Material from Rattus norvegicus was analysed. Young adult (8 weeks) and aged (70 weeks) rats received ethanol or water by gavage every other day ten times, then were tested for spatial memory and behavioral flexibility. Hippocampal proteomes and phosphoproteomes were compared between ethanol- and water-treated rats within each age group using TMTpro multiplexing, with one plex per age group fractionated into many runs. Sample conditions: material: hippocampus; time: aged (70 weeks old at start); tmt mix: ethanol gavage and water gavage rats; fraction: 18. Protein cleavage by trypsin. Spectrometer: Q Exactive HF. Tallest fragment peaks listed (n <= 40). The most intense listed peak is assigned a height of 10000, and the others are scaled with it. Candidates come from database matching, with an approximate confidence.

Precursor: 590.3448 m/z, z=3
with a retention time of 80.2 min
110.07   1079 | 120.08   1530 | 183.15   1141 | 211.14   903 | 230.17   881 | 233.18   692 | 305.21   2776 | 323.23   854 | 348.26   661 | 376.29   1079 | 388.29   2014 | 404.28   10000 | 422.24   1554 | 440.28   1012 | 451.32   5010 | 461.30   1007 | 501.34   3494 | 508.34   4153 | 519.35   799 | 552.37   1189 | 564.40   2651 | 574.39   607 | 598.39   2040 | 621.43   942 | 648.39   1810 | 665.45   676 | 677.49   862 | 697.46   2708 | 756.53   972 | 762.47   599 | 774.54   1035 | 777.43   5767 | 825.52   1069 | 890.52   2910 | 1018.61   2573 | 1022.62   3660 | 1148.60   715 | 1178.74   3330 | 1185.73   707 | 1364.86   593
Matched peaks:
y1	451.32
y2	508.34
y3	621.43
b2	519.35
b3	648.39
b4	777.43
b5	890.52
b7	1148.60
b2-H2O	501.34
intact tag	305.21
Likeliest peptide: (+304.21)-TLEELEELGK(+304.21) [confident, 99%]
Modifications: a TMTpro tag on the N-terminus and a TMTpro tag on K10; Elemental formula: C66[13C]14H135N13[15N]4O26; Calculated mass: 1768.0115 Da; Matched intensity: 36%; From protein: UTP14A small subunit processome component (Utp14a, A0A8I6AJ81); Neutral mass: 1768.013 Da